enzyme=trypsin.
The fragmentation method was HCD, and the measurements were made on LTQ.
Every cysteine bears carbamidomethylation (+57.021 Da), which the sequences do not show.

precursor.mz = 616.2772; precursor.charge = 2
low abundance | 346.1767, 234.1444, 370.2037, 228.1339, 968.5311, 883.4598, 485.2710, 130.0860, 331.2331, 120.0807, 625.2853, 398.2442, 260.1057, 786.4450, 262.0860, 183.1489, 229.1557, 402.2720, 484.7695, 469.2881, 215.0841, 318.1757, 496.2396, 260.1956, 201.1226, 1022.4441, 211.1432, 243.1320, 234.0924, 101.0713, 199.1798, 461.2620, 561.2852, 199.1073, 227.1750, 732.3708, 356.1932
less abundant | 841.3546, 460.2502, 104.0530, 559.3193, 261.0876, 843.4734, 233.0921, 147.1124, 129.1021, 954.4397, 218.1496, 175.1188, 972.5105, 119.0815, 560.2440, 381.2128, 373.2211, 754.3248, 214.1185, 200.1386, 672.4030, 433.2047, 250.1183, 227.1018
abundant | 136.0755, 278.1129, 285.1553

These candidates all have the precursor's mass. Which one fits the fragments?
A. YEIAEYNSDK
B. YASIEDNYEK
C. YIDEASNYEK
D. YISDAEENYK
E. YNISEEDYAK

Choice E (YNISEEDYAK). b and y ions with a match: 1 for A, 1 for B, 1 for C, 1 for D and 9 for E.

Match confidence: confident, 99%
Assigned peaks: 129.1021 y1-H2O+, 130.0860 y1-NH3+, 136.0755 Imm-Y, 147.1124 y1+, 200.1386 y2-H2O+, 201.1226 y2-NH3+, 218.1496 y2+, 250.1183 a2+, 260.1057 b2-H2O+, 261.0876 b2-NH3+, 278.1129 b2+, 381.2128 y3+, 496.2396 y4+, 625.2853 y5+, 754.3248 y6+, 841.3546 y7+, 954.4397 y8+